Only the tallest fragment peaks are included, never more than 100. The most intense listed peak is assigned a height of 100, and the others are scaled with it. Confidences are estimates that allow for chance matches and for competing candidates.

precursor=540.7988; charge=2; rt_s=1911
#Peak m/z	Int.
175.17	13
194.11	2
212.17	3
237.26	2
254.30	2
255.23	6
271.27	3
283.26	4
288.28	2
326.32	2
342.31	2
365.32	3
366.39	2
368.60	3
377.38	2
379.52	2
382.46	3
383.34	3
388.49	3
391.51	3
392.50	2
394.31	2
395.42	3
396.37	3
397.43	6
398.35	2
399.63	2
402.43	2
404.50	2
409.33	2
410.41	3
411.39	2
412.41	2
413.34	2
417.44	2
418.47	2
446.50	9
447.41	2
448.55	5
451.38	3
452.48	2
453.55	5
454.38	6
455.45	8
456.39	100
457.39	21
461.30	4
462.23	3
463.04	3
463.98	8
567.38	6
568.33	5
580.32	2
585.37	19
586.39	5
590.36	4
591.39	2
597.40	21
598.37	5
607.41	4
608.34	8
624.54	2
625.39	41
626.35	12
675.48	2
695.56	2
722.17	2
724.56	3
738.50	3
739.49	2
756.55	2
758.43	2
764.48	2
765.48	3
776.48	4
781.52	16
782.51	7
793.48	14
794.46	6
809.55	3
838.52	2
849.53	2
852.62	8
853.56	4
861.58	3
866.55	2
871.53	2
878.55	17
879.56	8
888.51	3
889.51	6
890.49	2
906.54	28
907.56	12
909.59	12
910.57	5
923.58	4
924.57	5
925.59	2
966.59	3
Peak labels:
* 175.17 = y1 +R
* 288.28 = y2 +I
* 456.39 = y4 +PA
* 585.37 = y5 +E
* 212.17 = b3 +GPG
* 283.26 = b4 +A
* 625.39 = b7 +GRE
* 793.48 = b9 +PA
* 906.54 = b10 +I
* 271.27 = y2-NH3
* 567.38 = y5-H2O
* 781.52 = y7-NH3
* 909.59 = y9-NH3
* 194.11 = b3-H2O
* 607.41 = b7-H2O
* 608.34 = b7-NH3
* 776.48 = b9-NH3
* 888.51 = b10-H2O
* 889.51 = b10-NH3
* 255.23 = a4
* 597.40 = a7
* 878.55 = a10
* 457.39 = y4 isotope
* 586.39 = y5 isotope
* 626.35 = b7 isotope
* 782.51 = y7-NH3 isotope
* 794.46 = b9 isotope
* 890.49 = b10-NH3 isotope
* 907.56 = b10 isotope
* 910.57 = y9-NH3 isotope
Potential peptides:
* GPGAGREPAIR: 99%
Mods: none
Chemical formula: C45H77N17O14
Backbone bonds with an ion: 6 of 10
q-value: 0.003
Source protein: Small ribosomal subunit protein uS11 (rpsK, Q6MJ34)
Location: 89-99
Organism: Bdellovibrio bacteriovorus
Residues whose order the peaks leave open: G1-G3, G5-R6, P8-A9

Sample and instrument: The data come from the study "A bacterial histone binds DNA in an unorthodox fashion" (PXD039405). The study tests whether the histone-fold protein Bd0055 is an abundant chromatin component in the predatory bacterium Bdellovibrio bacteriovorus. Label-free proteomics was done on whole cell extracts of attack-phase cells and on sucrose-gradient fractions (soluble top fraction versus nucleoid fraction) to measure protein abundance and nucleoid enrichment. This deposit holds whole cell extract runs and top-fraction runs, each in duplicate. Conditions of this sample: organism: Bdellovibrio bacteriovorus; material: cells; extract: sucrose gradient top fraction (soluble cytosolic proteins); method: LTQ Orbitrap Velos, CID, 120 min stepped gradient. The digesting enzyme was trypsin. Fragmentation | CID. Expect fragment mass errors of up to 0.5 m/z.